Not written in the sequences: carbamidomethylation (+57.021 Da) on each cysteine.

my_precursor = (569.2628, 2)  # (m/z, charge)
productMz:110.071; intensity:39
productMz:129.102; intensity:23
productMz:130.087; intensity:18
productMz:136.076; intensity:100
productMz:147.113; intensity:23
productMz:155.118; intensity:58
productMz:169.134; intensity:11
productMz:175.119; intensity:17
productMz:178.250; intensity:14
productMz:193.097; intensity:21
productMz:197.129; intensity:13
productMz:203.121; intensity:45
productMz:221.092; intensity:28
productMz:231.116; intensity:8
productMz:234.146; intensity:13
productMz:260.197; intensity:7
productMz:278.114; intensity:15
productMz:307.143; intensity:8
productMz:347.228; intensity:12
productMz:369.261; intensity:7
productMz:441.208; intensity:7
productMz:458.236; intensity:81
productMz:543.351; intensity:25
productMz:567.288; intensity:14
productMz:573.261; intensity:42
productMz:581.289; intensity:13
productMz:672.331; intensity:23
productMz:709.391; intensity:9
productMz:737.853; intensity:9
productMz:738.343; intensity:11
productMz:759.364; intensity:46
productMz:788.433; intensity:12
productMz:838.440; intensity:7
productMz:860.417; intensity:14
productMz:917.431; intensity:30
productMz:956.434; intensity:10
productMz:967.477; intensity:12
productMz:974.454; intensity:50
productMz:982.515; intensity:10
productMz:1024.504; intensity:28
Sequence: YGGTSVN(deam)GPER, very high, 99%
Precursor error: +1.1 ppm | Bonds covered: 8 of 10 | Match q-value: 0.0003 | Neutral mass: 1136.511 Da
Assignments:
136.076 → immonium Y
175.119 → y1
193.097 → a2
221.092 → b2
278.114 → b3
441.208 → y4-NH3
458.236 → y4
573.261 → y5
672.331 → y6
759.364 → y7
860.417 → y8
917.431 → y9
956.434 → y10-H2O
974.454 → y10

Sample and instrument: The sample under study is from Moorella thermoacetica ATCC 39073. Sample conditions: strain: ATCC 39073. The protease used was trypsin. MS instrument: Orbitrap Fusion Lumos | fragmentation: HCD.